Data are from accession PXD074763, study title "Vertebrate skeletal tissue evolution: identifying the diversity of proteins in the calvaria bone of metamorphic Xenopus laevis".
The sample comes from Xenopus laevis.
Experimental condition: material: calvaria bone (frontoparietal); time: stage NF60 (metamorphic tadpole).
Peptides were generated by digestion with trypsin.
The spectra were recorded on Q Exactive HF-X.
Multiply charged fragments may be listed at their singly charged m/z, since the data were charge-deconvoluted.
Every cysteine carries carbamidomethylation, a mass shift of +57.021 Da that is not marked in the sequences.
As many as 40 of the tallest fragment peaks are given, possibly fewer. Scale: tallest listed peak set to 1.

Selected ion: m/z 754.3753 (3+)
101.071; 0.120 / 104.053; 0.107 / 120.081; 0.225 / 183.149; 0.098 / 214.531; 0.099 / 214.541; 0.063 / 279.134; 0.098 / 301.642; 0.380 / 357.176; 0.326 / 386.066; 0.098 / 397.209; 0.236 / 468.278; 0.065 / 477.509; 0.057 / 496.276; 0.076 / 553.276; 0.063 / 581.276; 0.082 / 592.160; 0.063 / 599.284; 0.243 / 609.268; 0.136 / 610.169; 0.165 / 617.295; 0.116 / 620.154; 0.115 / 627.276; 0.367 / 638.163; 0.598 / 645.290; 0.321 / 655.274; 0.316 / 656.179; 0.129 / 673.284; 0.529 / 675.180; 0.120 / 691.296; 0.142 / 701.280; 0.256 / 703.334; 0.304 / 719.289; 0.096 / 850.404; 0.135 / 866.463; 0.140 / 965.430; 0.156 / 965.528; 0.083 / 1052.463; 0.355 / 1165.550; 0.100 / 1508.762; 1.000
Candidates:
1) IDQLPIADVMISDFGEQNQK (confidence 0.90)
Theoretical neutral mass: 2260.1045 Da; Error: -0.2 ppm; Intensity explained: 29%; Backbone bonds with an ion: 8 of 19; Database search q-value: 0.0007; Neutral mass: 2260.104 Da; Order not fixed by the main ion series: I1-Q3, L4-D8, G15-K20
Ions assigned:
immonium Q	101.071
immonium M	104.053
immonium F	120.081
b3	357.176
int(PIAD)	397.209
int(PIADV)	496.276
y6	703.334
y7	850.404
b8	866.463
y8	965.430
b9	965.528
y9	1052.463
y10	1165.550